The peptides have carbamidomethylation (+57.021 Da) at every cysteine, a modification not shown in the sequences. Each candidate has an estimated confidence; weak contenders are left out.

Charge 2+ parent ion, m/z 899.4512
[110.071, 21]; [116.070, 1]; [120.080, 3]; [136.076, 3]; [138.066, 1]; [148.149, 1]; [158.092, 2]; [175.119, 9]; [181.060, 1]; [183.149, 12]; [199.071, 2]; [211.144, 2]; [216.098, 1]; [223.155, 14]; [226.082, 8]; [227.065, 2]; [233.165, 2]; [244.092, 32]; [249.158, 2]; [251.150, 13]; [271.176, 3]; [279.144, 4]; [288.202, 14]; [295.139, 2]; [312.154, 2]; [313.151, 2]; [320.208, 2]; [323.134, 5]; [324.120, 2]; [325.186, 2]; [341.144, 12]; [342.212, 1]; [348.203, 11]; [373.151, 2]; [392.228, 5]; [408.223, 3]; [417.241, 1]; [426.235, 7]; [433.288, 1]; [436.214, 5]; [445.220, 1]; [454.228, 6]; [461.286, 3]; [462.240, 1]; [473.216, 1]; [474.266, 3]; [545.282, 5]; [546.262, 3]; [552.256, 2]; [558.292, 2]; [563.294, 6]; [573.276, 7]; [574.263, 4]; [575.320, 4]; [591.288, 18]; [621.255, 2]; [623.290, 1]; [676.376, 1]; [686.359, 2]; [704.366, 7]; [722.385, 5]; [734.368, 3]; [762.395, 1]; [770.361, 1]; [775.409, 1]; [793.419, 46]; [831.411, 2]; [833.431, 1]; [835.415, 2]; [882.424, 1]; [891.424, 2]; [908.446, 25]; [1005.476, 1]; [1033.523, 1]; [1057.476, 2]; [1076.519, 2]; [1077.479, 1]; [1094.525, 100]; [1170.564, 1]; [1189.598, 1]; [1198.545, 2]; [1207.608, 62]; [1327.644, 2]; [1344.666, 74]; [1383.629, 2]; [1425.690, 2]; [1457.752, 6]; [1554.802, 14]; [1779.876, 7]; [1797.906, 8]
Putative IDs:
#1 ENPIHIWDAFTGELR, probability 99%
Mods: none | Calculated monoisotopic mass: 1796.8846 Da | Mass error: +1.8 ppm | Cleavages seen: 12 of 14 | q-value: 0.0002 | Precursor neutral mass: 1796.888 Da | Residues the ladder does not order: E1-N2, F10-T11
Peaks accounted for: y_1 (175.119), y_2 (288.202), y_3 (417.241), y_4 (474.266), y_6 (722.385), y_7 (793.419), y_8 (908.446), y_9 (1094.525), y_10 (1207.608), y_11 (1344.666), y_12 (1457.752), y_13 (1554.802), b_2 (244.092), b_3 (341.144), b_4 (454.228), b_5 (591.288), b_6 (704.366), b_8 (1005.476), b_9 (1076.519), y_1-NH3 (158.092), y_2-NH3 (271.176), y_5-NH3 (558.292), y_7-H2O (775.409), y_8-NH3 (891.424), y_10-H2O (1189.598), y_11-NH3 (1327.644), b_2-H2O (226.082), b_2-NH3 (227.065), b_3-H2O (323.134), b_3-NH3 (324.120), b_4-H2O (436.214), b_5-H2O (573.276), b_5-NH3 (574.263), b_6-H2O (686.359), a_2 (216.098), a_3 (313.151), a_4 (426.235), a_5 (563.294), a_6 (676.376), int PI-CO (183.149), int PI (211.144), int IH-CO (223.155), int IH (251.150), int NPI (325.186), int PIH (348.203), int WDA (373.151), int PIHI (461.286), int HIWD (552.256), int PIHIWD (762.395), immonium H (110.071), immonium F (120.080)

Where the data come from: Protease for the digest: trypsin. Measurements were performed with Orbitrap Fusion Lumos as the instrument.